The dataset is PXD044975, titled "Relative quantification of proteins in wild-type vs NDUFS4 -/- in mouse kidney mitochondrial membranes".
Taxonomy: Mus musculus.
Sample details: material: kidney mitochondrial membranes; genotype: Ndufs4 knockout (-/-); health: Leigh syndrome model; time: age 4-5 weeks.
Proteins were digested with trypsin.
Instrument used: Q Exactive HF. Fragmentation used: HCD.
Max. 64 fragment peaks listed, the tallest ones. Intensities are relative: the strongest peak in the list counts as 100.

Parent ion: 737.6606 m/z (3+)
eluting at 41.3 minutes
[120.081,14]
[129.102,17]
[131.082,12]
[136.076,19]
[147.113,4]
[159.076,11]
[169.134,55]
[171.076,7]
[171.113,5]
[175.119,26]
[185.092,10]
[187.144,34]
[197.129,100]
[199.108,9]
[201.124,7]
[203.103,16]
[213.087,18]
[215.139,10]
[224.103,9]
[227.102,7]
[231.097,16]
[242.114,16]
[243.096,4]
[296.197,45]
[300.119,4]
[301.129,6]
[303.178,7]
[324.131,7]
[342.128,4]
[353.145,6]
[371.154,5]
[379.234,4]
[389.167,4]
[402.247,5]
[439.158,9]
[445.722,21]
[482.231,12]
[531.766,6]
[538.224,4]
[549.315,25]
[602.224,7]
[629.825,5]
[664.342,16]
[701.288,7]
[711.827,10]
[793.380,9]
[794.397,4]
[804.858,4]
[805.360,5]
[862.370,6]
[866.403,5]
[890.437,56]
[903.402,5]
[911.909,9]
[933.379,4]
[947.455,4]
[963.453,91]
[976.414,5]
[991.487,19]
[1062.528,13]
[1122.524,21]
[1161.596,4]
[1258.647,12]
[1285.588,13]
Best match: ASTEVDGEHYMTPEDFVQR
ID confidence: 0.99
Mods: none
Calculated mass: 2209.9586 Da
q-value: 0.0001
Termini: one end was not made by the enzyme
Residues whose order the peaks leave open: A1-S2, T3-E4, G7-E8
Matched peaks:
| m/z | ion |
|---|---|
| 890.44 | y_7+ |
| 175.12 | y_1+ |
| 549.32 | y_4+ |
| 1122.52 | y_9+ |
| 445.72 | y_7++ |
| 991.49 | y_8+ |
| 136.08 | imm. Y |
| 664.34 | y_5+ |
| 242.11 | b_3-H2O+ |
| 120.08 | imm. F |
| 1285.59 | y_10+ |
| 131.08 | a_2+ |
| 159.08 | b_2+ |
| 711.83 | y_11++ |
| 911.91 | y_15++ |
| 793.38 | y_6+ |
| 439.16 | internal DGEH |
| 303.18 | y_2+ |
| 324.13 | internal GEH |
| 862.37 | y_14++ |
| 805.36 | y_13++ isotope |
| 402.25 | y_3+ |
| 371.15 | b_4-H2O+ |
| 903.40 | y_15-NH3++ |
| 342.13 | internal PED |
| 804.86 | y_13++ |
| 389.17 | b_4+ |